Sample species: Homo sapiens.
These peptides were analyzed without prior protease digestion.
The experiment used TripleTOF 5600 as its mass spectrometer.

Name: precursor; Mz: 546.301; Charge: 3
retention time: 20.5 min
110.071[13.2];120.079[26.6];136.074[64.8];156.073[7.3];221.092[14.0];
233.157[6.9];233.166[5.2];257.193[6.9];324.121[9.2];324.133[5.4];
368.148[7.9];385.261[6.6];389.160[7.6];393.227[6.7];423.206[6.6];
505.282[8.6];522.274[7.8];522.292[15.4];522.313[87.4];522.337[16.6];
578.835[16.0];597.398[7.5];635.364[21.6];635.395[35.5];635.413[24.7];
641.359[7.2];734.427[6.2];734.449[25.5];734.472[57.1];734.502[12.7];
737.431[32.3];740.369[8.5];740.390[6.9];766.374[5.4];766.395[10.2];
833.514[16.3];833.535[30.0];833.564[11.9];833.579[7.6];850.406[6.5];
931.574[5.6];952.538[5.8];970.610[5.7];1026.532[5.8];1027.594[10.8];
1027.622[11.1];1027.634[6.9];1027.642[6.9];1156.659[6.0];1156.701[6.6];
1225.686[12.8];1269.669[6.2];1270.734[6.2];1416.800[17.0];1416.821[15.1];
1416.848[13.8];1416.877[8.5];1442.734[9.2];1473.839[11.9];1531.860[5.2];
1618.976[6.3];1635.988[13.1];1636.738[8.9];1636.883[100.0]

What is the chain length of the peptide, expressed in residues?
The peptide has 14 residues.

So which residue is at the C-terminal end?
The residue is histidine (H).

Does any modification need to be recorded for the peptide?
No.

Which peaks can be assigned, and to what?
110.071 immonium H, 120.079 immonium F, 136.074 immonium Y, 156.073 y(1)+, 221.092 b(2)+, 324.133 int. EGH, 368.148 b(3)+, 393.227 int. GHVV, 505.282 y(4)-NH3+, 522.313 y(4)+, 578.835 y(10)++, 635.364 y(11)++, 635.395 y(5)+, 734.472 y(6)+, 737.431 y(13)++, 833.535 y(7)+, 970.610 y(8)+, 1027.622 y(9)+, 1156.659 y(10)+, 1416.821 y(12)+, 1473.839 y(13)+, 1636.883 prec+

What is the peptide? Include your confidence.
YGFIEGHVVIPRIH, probability 0.99

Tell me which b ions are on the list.
b2 and b3.